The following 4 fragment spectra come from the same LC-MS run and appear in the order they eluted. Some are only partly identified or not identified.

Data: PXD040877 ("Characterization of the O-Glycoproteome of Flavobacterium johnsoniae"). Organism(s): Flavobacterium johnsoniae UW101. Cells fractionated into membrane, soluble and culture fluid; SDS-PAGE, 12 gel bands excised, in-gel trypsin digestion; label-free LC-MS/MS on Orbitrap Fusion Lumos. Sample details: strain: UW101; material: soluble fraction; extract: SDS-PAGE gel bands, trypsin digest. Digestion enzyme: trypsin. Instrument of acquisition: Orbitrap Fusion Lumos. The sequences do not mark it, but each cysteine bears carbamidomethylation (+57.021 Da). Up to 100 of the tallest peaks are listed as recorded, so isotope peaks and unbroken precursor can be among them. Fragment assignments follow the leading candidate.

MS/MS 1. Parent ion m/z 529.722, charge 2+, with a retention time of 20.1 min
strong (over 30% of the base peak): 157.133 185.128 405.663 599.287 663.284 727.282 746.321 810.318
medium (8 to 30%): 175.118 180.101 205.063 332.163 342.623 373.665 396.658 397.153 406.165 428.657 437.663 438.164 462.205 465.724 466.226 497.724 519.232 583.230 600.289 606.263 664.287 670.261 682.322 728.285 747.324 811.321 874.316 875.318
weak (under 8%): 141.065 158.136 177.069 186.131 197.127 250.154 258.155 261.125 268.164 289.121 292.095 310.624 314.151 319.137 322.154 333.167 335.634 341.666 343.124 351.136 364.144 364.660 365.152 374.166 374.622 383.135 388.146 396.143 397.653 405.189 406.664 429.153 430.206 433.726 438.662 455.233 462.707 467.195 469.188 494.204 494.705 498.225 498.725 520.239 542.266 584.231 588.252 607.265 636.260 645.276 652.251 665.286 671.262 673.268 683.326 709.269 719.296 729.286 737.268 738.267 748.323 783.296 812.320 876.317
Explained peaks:
y1: 175.12
y3: 469.19
y4: 583.23
y5: 670.26
y5^2+: 335.63
y6: 727.28
y6^2+: 364.14
y7: 874.32
y7^2+: 437.66
y8^2+: 494.20
b2: 185.13
b3: 332.16
y5-18: 652.25
y6-18: 709.27
y7-64: 810.32
y7-64^2+: 405.66
y7-18^2+: 428.66
y7-17^2+: 429.15
y8-64^2+: 462.21
b3-64: 268.16
b3-18: 314.15
a2: 157.13
parent-64^2+: 497.72
int M(ox)GS: 292.10
a2 isotope: 158.14
b2 isotope: 186.13
b3 isotope: 333.17
y7-64^2+ isotope: 406.17
y7-64^2+ 2nd isotope: 406.66
y7^2+ isotope: 438.16
y7^2+ 2nd isotope: 438.66
y8-64^2+ isotope: 462.71
y8^2+ isotope: 494.71
parent-64^2+ isotope: 498.23
parent-64^2+ 2nd isotope: 498.73
y4 isotope: 584.23
y5 isotope: 671.26
y6 isotope: 728.29
y6 2nd isotope: 729.29
y7-64 isotope: 811.32
y7-64 2nd isotope: 812.32
y7 isotope: 875.32
y7 2nd isotope: 876.32
Candidates, best first:
#1 ALM(ox)GSNM(diox)MR (50%)
#2 ALM(ox)GSNMM(diox)R (40%)
Species: Flavobacterium johnsoniae | Precursor neutral mass: 1057.429 Da

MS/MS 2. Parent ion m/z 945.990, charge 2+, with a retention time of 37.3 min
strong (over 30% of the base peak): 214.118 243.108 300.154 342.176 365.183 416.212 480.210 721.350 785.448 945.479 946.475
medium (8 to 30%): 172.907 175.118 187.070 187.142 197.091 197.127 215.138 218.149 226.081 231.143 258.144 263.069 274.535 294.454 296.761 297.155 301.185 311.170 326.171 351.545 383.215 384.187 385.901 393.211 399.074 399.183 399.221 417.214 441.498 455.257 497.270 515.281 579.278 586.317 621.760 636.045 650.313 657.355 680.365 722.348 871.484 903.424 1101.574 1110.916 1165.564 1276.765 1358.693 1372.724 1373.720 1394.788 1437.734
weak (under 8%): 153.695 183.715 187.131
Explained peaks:
y2: 218.15
y3: 365.18
y4: 480.21
y5: 579.28
y6: 650.31
y7: 721.35
y11: 1165.56
b2: 214.12
b3: 342.18
b4: 455.26
y3-64: 301.19
y4-64: 416.21
y5-64: 515.28
y6-64: 586.32
y7-64: 657.36
y9-64: 871.48
y11-64: 1101.57
y14-64: 1372.72
b2-17: 197.09
y4-64 isotope: 417.21
y7 isotope: 722.35
y14-64 isotope: 1373.72
Candidates, best first:
#1 VNQIGTLTETIAAVN(deam)M(ox)AK (99%)
Species: Flavobacterium johnsoniae | Precursor neutral mass: 1889.965 Da

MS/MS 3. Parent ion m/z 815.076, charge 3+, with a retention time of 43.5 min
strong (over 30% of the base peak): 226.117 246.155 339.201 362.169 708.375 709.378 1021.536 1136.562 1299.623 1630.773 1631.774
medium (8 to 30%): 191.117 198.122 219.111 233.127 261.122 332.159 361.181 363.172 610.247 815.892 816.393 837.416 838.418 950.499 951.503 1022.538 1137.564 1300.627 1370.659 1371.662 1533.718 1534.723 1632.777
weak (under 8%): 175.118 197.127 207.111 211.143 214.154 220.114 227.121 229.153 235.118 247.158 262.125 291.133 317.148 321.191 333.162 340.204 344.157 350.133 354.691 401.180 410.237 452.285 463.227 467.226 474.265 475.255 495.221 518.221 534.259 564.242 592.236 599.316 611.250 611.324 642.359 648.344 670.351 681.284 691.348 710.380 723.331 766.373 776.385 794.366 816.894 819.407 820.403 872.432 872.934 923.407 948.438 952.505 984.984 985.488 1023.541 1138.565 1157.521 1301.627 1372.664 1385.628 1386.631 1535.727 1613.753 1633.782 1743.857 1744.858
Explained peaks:
y1: 175.12
y2: 246.16
y3: 361.18
y4: 474.27
y5: 611.32
y6: 708.38
y6^2+: 354.69
y7: 837.42
y8: 950.50
y9: 1021.54
y10: 1136.56
y11: 1299.62
y12: 1370.66
y13: 1533.72
y14: 1630.77
y15: 1743.86
y15^2+: 872.43
y17^2+: 984.98
b2: 219.11
b3: 362.17
b4: 475.26
y6-17: 691.35
y7-18: 819.41
y14-17: 1613.75
b3-18: 344.16
a2: 191.12
int PQ-28: 198.12
int LP: 211.14
int PQ: 226.12
int PY-28: 233.13
int PH: 235.12
int PY: 261.12
int FE(me): 291.13
int PYA: 332.16
int LPQ: 339.20
int AYD: 350.13
int LPQL: 452.29
int PHID: 463.23
int PYAY: 495.22
int PQLPY: 599.32
int PYAYD: 610.25
int PQLPYA: 670.35
int PYAYDA: 681.28
b2 isotope: 220.11
int PQ isotope: 227.12
y2 isotope: 247.16
int PY isotope: 262.13
int PYA isotope: 333.16
int LPQ isotope: 340.20
b3 isotope: 363.17
int PYAYD isotope: 611.25
y6 isotope: 709.38
y6 2nd isotope: 710.38
y7-18 isotope: 820.40
y7 isotope: 838.42
y15^2+ isotope: 872.93
y8 isotope: 951.50
y8 2nd isotope: 952.51
y17^2+ isotope: 985.49
y9 isotope: 1022.54
y9 2nd isotope: 1023.54
y10 isotope: 1137.56
y10 2nd isotope: 1138.57
y11 isotope: 1300.63
y11 2nd isotope: 1301.63
y12 isotope: 1371.66
y12 2nd isotope: 1372.66
y13 isotope: 1534.72
y13 2nd isotope: 1535.73
y14 isotope: 1631.77
y14 2nd isotope: 1632.78
y14 3rd isotope: 1633.78
y15 isotope: 1744.86
Candidates, best first:
#1 AFE(me)LPQLPYAYDALEPHIDAR (85%)
Species: Flavobacterium johnsoniae | Precursor neutral mass: 2442.206 Da

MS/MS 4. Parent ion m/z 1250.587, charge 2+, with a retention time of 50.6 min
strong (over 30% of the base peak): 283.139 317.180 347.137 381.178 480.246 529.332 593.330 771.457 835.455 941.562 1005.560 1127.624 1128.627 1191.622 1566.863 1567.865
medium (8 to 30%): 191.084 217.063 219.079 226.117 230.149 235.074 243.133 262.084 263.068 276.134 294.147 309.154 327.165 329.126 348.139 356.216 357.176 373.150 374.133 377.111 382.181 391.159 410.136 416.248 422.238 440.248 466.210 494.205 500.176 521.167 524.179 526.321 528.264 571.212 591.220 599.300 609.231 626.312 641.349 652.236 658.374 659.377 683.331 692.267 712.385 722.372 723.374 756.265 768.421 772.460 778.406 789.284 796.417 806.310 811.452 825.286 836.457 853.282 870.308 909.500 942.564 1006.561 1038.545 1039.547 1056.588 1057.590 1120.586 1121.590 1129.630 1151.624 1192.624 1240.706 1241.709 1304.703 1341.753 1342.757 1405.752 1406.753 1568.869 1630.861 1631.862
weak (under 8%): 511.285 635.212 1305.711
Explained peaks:
y2: 294.15
y3: 381.18
y4: 480.25
y5: 593.33
y6: 722.37
y7: 835.46
y9: 1005.56
y10: 1120.59
y11: 1191.62
y12: 1304.70
y13: 1405.75
y15: 1630.86
b2: 235.07
b6: 756.27
b7: 870.31
y2-64: 230.15
y2-18: 276.13
y3-64: 317.18
y4-64: 416.25
y5-64: 529.33
y6-64: 658.37
y7-64: 771.46
y9-64: 941.56
y10-64: 1056.59
y11-64: 1127.62
y12-64: 1240.71
y13-64: 1341.75
y15-64: 1566.86
b2-18: 217.06
b7-17: 853.28
int PQT-18: 309.15
int PQT: 327.17
int ILE: 356.22
int IADG: 357.18
int QFD: 391.16
int PQTI: 440.25
int PQTIA: 511.29
int PQTIAD: 626.31
y3 isotope: 382.18
y6-64 isotope: 659.38
y6 isotope: 723.37
y7-64 isotope: 772.46
y7 isotope: 836.46
y9-64 isotope: 942.56
y9 isotope: 1006.56
y10-64 isotope: 1057.59
y10 isotope: 1121.59
y11-64 isotope: 1128.63
y11-64 2nd isotope: 1129.63
y11 isotope: 1192.62
y12-64 isotope: 1241.71
y12 isotope: 1305.71
y13-64 isotope: 1342.76
y13 isotope: 1406.75
y15-64 isotope: 1567.87
y15-64 2nd isotope: 1568.87
y15 isotope: 1631.86
Candidates, best first:
#1 M(diox)AQFDMNPQTIADGILELVSM(ox)K (65%)
#2 MAQFDM(diox)NPQTIADGILELVSM(ox)K (20%)
Species: Flavobacterium johnsoniae | Precursor neutral mass: 2499.159 Da